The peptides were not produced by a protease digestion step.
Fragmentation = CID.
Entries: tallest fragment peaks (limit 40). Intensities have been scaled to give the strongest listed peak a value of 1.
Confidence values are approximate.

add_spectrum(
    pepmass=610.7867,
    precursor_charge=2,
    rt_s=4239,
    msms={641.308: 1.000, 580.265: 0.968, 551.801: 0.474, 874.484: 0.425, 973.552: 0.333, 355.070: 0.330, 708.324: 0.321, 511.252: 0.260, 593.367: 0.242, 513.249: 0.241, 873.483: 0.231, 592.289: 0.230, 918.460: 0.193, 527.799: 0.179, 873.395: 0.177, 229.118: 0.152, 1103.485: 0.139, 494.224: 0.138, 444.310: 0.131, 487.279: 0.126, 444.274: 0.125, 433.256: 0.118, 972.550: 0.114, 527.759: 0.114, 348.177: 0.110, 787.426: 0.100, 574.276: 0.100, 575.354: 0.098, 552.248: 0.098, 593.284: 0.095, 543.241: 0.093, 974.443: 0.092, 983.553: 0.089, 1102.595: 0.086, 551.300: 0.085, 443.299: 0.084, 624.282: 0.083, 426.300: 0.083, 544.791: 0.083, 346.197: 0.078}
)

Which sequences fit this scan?
GMNPIQTMTEV, probability 0.99

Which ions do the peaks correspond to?
  641.308 b6+
  580.265 y5+
  708.324 y6+
  513.249 b5+
  918.460 y8+
  873.395 b8+
  229.118 y2-H2O+
  1103.485 b10+
  348.177 y3+
  974.443 b9+
  624.282 b6-NH3+

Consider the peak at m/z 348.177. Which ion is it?
For m/z 348.177, the assignment is y3+: the last 3 residues (TEV), charge 1+.